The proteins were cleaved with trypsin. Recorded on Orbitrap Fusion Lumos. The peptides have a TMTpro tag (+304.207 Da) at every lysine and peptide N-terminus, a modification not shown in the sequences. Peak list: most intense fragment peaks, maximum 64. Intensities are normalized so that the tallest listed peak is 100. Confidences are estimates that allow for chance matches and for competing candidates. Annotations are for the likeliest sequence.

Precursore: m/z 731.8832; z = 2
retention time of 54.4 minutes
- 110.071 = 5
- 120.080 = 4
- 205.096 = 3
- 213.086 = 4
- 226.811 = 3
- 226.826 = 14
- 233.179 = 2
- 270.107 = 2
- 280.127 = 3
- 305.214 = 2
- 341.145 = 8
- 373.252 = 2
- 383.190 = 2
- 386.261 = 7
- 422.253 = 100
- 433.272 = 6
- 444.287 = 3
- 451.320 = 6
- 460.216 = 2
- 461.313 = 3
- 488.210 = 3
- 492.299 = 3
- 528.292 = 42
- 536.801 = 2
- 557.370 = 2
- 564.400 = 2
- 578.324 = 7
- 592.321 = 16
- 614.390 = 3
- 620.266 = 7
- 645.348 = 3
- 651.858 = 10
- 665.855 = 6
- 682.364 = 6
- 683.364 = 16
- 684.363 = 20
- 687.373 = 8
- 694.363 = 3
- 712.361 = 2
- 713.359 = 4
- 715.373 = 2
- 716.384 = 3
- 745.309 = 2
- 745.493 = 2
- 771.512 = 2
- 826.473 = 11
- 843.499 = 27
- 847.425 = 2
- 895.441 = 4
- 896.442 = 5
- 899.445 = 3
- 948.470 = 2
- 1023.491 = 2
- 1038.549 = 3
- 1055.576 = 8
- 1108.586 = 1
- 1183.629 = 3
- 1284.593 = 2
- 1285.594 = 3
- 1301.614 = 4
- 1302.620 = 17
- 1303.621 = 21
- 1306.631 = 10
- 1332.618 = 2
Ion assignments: [(280.127, "y3"), (620.266, "y6"), (461.313, "b1"), (843.499, "b5"), (422.253, "b5²⁺"), (1055.576, "b7"), (528.292, "b7²⁺"), (1183.629, "b8"), (592.321, "b8²⁺"), (665.855, "b9²⁺"), (694.363, "b10²⁺"), (557.370, "b2-NH3"), (614.390, "b3-NH3"), (826.473, "b5-NH3"), (1038.549, "b7-NH3"), (205.096, "internal FG"), (213.086, "internal PD"), (270.107, "internal GPD"), (341.145, "internal PDQ"), (383.190, "internal LGPD"), (488.210, "internal PDQF"), (120.080, "F immonium"), (305.214, "whole tag")]
ID: RLGPDPDQFGG [confident, 99%]
Modified residues: only the fixed ones; Calculated monoisotopic mass: 1461.7537 Da; Precursor error: -1.3 ppm; Bond coverage: 6 of 10; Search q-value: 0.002
Likely also present: QPDAMTHPDGM[Oxidation]QIK (3+, m/z 731.71): y1 451.320, y2 564.400, b3 645.348, b4 716.384, b5 847.425, b6 948.470